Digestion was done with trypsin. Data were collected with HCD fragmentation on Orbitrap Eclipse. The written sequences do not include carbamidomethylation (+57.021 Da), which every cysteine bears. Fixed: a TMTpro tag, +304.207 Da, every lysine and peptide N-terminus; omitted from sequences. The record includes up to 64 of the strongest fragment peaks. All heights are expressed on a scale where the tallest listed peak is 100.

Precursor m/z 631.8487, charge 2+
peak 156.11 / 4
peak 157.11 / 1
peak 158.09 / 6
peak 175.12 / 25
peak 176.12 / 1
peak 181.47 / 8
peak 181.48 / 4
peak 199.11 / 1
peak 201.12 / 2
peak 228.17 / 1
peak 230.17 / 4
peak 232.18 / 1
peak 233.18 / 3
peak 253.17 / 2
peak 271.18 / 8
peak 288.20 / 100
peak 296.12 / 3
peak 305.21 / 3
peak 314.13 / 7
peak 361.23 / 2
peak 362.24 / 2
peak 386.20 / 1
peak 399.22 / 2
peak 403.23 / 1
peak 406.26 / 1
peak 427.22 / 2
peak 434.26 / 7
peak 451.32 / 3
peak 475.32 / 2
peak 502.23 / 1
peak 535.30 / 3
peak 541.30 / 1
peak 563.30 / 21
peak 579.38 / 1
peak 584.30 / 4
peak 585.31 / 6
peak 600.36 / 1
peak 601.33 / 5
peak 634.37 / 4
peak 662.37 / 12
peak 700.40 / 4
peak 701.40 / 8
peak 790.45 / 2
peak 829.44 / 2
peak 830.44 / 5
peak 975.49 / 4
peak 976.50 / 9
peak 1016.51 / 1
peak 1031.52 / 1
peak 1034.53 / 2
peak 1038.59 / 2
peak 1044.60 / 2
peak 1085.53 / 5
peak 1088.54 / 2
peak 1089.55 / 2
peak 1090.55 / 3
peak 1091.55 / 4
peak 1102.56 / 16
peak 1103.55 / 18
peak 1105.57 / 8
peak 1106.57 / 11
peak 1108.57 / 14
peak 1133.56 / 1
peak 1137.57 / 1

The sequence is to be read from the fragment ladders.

The precursor sits at m/z 631.8487 with charge 2+, so the neutral mass is 1261.683 Da.

y series (read from the C-terminus; start 19.018, water plus a proton):
y1 175.12: +156.10 = R
y2 288.20: +113.08 = L/I
y3 403.23: +115.03 = D
y5 601.33: +198.10 = a gap that fits P + T (order open)
y6 700.40: +99.07 = V
y7 829.44: +129.04 = E
The whole peptide (MH+) lies 433.25 above the last y ion, matching E with the terminal +304.21

b series, read from the N-terminus, starting from a proton (1.007):
b1 434.26: +433.25 = E with the terminal +304.21
b2 563.30: +129.04 = E
b3 662.37: +99.07 = V
b ion 975.49: +313.12 = unidentified residues
Last b ion to whole peptide (MH+, less water): 269.19 = a gap that fits L/I + R (order open)

Together the steps give EEV[gap 198.10]DLR, with each open stretch written as its mass. Any L could be I.

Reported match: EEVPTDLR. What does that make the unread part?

198.10 = PT (calculated 198.100)
Total: 1261.684 Da calculated, 1261.683 Da from the precursor.

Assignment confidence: 0.99
Peak labels:
157.11 y1-H2O
158.09 y1-NH3
175.12 y1
199.11 int PT
271.18 y2-NH3
288.20 y2
296.12 int PTD-H2O
305.21 intact tag
314.13 int PTD
386.20 y3-NH3
403.23 y3
406.26 a1
427.22 int EVPT
434.26 b1
535.30 a2
563.30 b2
584.30 y5-NH3
601.33 y5
634.37 a3
662.37 b3
700.40 y6
829.44 y7
975.49 b6